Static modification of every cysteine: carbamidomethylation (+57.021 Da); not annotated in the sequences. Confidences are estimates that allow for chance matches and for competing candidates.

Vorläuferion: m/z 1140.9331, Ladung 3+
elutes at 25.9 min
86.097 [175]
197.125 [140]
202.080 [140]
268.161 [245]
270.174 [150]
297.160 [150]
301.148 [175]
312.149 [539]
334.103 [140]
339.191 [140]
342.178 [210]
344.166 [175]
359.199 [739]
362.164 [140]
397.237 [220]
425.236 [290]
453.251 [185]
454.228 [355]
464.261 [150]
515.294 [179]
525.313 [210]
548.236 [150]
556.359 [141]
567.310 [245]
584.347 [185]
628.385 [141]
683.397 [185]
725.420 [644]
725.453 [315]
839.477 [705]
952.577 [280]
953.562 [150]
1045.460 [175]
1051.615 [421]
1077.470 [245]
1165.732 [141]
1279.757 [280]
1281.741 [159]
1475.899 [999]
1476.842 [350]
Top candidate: GIVSNIVPVADM(ox)PYTADGEPVDIVLNPLGVPSR
How sure: good
Lower-ranked matches: n/a
Formula: C152H246N38O49S
Protein match: Bifunctional DNA-directed RNA polymerase subunit beta-beta' (rpoBC, O25806)
Position in protein: 1102-1134
Ion assignments: 86.097: imm. L/I; 342.178: y3-NH3; 359.199: y3; 425.236: int. PVDI; 453.251: b5-H2O; 454.228: b5-NH3; 515.294: y5; 548.236: int. PYTAD; 567.310: b6-NH3; 584.347: b6; 628.385: y6; 683.397: b7; 725.420: y7; 839.477: y8; 1051.615: y10; 1279.757: y12

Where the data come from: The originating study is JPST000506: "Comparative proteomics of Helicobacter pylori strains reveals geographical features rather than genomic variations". Recorded for this sample: organism: Helicobacter pylori. Cleavage enzyme: trypsin.